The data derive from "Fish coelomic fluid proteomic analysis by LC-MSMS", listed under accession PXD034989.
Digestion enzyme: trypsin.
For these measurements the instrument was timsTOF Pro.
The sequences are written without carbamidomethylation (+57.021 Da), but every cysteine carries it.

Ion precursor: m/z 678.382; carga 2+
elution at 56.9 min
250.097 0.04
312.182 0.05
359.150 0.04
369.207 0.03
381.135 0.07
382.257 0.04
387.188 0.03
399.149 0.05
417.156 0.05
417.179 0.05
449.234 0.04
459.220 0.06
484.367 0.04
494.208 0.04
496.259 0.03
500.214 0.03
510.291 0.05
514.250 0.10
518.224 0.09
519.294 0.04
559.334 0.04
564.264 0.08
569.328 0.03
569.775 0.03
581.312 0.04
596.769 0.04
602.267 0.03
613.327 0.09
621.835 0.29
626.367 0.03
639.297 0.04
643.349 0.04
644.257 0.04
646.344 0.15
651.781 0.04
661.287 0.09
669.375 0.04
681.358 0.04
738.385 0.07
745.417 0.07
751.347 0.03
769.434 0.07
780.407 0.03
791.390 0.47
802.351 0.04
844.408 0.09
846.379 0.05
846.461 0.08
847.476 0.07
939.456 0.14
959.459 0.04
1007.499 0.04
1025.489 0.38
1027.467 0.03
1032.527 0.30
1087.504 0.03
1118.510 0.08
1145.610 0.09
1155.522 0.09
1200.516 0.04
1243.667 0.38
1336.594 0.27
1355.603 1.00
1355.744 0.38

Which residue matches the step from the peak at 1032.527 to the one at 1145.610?
Subtraction gives 113.083, which matches the residue mass of leucine or isoleucine (L/I) (113.084).

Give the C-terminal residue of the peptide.
R, that is, arginine.

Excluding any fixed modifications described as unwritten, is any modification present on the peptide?
No, there is none to report.

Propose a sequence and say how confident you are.
#1 IPLGETVSAAELR [confident]

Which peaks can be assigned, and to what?
510.291 → b5
613.327 → y12-NH3 2+
621.835 → y12 2+
646.344 → y6
669.375 → p-H2O 2+
745.417 → y7
846.461 → y8
1032.527 → y10
1145.610 → y11
1355.744 → p

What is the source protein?
Bone morphogenetic protein 7 (bmp7a, A0A9Q9YLV5, Cyprinus carpio), residues 151 to 163; the same sequence is also encoded elsewhere (other genes: 2).

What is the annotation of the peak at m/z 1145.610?
Ion y11 is the peak at m/z 1145.610: the last 11 residues (LGETVSAAELR), charge 1+.

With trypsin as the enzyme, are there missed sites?
Missed cleavages: none.

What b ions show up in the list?
b5.